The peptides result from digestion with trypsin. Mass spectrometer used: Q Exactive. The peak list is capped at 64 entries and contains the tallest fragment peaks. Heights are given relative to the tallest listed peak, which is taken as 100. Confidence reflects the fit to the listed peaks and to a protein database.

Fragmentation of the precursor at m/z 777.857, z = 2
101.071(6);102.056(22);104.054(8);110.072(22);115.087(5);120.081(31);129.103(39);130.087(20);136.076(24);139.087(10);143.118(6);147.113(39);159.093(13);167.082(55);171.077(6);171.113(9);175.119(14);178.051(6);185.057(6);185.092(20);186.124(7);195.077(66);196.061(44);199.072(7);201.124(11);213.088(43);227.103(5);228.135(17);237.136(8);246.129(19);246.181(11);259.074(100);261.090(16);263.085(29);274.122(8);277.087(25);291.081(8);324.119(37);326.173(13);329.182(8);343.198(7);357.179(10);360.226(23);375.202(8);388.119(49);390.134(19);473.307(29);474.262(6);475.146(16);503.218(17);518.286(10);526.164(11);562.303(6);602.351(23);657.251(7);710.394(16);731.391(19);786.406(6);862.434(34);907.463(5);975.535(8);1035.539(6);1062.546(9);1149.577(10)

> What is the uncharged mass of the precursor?
1553.699 Da, the result of (m/z minus 1.00728) times 2.

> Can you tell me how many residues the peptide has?
Residues: 13.

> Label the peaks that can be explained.
147.11 -> y1 +K | 246.18 -> y2 +V | 360.23 -> y3 +N | 473.31 -> y4 +L | 602.35 -> y5 +E | 731.39 -> y6 +E | 862.43 -> y7 +M | 975.54 -> y8 +I | 1062.55 -> y9 +S | 1149.58 -> y10 +S | 277.09 -> b2 +EM(+15.99) | 129.10 -> y1-H2O | 130.09 -> y1-NH3 | 343.20 -> y3-NH3 | 213.09 -> b2-CH4SO | 259.07 -> b2-H2O | 388.12 -> b3-H2O | 475.15 -> b4-H2O | 102.06 -> a1 | 357.18 -> int. ELN | 390.13 -> int. MEE | 503.22 -> int. IMEE | 104.05 -> imm M

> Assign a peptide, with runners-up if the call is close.
  EM(+15.99)ESSIMEELNVK (0.99)

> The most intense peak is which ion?
That's b2-H2O at m/z 259.074, in other words the first 2 residues (EM), charge 1+ after loss of water.

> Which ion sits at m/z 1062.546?
You are looking at y9 at m/z 1062.546, which corresponds to the last 9 residues (SIMEELNVK), charge 1+.

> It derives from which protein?
Isoleucine--tRNA ligase (ileS, A0AA87NP28, Treponema medium), residues 900 to 912.